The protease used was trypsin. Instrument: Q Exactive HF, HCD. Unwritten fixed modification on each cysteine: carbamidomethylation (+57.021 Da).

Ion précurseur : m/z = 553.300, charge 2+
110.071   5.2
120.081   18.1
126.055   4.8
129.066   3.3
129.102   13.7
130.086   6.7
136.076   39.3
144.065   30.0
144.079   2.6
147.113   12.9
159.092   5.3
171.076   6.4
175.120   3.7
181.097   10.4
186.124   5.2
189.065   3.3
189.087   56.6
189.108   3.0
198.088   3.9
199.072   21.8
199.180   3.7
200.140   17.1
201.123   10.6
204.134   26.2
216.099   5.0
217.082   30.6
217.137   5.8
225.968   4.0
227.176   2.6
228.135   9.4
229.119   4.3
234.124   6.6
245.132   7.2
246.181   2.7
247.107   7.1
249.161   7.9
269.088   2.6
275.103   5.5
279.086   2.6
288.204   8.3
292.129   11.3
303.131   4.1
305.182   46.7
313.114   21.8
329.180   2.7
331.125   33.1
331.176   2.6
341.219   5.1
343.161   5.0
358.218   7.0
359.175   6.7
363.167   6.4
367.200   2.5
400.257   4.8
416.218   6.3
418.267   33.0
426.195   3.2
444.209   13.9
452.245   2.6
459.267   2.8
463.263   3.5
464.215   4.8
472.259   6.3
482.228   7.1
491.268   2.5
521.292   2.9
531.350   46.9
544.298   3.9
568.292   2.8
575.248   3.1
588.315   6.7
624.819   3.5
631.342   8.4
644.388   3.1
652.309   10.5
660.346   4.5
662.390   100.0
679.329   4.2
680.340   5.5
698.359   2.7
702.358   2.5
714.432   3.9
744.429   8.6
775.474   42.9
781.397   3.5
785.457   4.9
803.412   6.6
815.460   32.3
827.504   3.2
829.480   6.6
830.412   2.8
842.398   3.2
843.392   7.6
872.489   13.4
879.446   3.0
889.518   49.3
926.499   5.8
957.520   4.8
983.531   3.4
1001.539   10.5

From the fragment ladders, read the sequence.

Neutral mass 1104.585 Da (precursor m/z 553.300, 2+).

Beginning at water plus a proton (19.018), read the y ions from the C-terminus:
y1 147.113: +128.095 = K
y2 204.134: +57.021 = G
y3 305.182: +101.048 = T
y4 418.267: +113.085 = L/I
y5 531.350: +113.083 = L/I
y6 662.390: +131.040 = M
y7 775.474: +113.084 = L/I
y8 889.518: +114.044 = N
Subtract the last y ion from the whole peptide (MH+): 216.07 = a gap that could be D + T, or E + S

b series, N-terminal end first, starting from the mass of a proton (1.007):
b2 217.082: +216.075 = a gap that could be D + T, or E + S
b3 331.125: +114.043 = N
b4 444.209: +113.084 = L/I
b5 575.248: +131.039 = M

Sequence with mass gaps: {216.075}NLMLLTGK. Each L may be isoleucine.

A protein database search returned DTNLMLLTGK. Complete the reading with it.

The gap of 216.075 is DT, calculated 216.075.
The peptide's calculated mass is 1104.585 Da.

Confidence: confident
Marked peaks: 662.390 [y6] | 189.087 [a2] | 889.518 [y8] | 531.350 [y5] | 305.182 [y3] | 775.474 [y7] | 331.125 [b3] | 418.267 [y4] | 217.082 [b2] | 204.134 [y2] | 199.072 [b2-H2O] | 313.114 [b3-H2O] | 200.140 [internal NL-CO] | 444.209 [b4] | 129.102 [y1-H2O] | 872.489 [y8-NH3] | 147.113 [y1] | 228.135 [internal NL] | 245.132 [internal LM] | 358.218 [internal LML] | 359.175 [internal NLM] | 130.086 [y1-NH3] | 472.259 [internal NLML] | 217.137 [internal LM-CO] | 186.124 [y2-H2O] | 216.099 [internal TN] | 400.257 [y4-H2O] | 303.131 [a3] | 544.298 [precursor-H2O 2+] | 198.088 [internal TN-H2O] | 199.180 [internal LL-CO] | 426.195 [b4-H2O] | 575.248 [b5] | 459.267 [internal MLLT] | 329.180 [internal TNL] | 227.176 [internal LL]
Apparently also in the isolation window: YQAILDDLR/2 at m/z 553.80, with 175.120 [y1] | 288.204 [y2] | 292.129 [b2] | 363.167 [b3] | 631.342 [y5] | 744.429 [y6] | 815.460 [y7]